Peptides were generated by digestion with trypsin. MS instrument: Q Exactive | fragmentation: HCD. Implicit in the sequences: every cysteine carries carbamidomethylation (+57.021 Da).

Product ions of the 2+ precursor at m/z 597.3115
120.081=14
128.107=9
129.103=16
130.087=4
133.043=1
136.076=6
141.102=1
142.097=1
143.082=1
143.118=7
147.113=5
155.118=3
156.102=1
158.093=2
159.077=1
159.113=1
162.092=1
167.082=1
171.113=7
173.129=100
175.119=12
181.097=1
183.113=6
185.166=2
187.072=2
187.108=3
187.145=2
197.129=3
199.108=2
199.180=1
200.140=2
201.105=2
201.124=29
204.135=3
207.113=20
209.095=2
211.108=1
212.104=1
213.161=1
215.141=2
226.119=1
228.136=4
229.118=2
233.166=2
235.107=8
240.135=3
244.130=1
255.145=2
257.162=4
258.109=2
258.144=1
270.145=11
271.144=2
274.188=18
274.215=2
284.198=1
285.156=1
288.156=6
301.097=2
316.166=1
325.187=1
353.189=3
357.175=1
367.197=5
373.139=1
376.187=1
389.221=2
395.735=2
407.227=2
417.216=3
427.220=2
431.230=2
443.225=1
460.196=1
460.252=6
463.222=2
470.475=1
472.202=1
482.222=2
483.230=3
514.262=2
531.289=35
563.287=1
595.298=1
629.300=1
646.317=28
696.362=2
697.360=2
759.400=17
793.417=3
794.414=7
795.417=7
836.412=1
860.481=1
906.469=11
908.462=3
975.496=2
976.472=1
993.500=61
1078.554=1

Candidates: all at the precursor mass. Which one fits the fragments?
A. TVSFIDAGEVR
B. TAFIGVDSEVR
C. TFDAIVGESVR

The peptide is TVSFIDAGEVR (A). The b and y ion matches total 10 for A, 2 for B and 2 for C.

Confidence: near certain, 99%
Ions assigned: 120.081 -> imm F, 158.093 -> y1-NH3, 159.077 -> int(DA-CO), 159.113 -> int(VS-CO), 173.129 -> a2, 175.119 -> y1, 183.113 -> b2-H2O, 187.072 -> int(DA), 187.108 -> int(VS), 201.124 -> b2, 207.113 -> int(SF-CO), 229.118 -> int(ID), 235.107 -> int(SF), 257.162 -> y2-NH3, 258.109 -> int(AGE), 270.145 -> b3-H2O, 274.188 -> y2, 288.156 -> b3, 357.175 -> int(IDAG), 373.139 -> int(DAGE), 376.187 -> int(FID), 417.216 -> b4-H2O, 443.225 -> y4-NH3, 460.252 -> y4, 463.222 -> int(SFID), 514.262 -> y5-NH3, 531.289 -> y5, 646.317 -> y6, 759.400 -> y7, 906.469 -> y8, 975.496 -> y9-H2O, 976.472 -> y9-NH3, 993.500 -> y9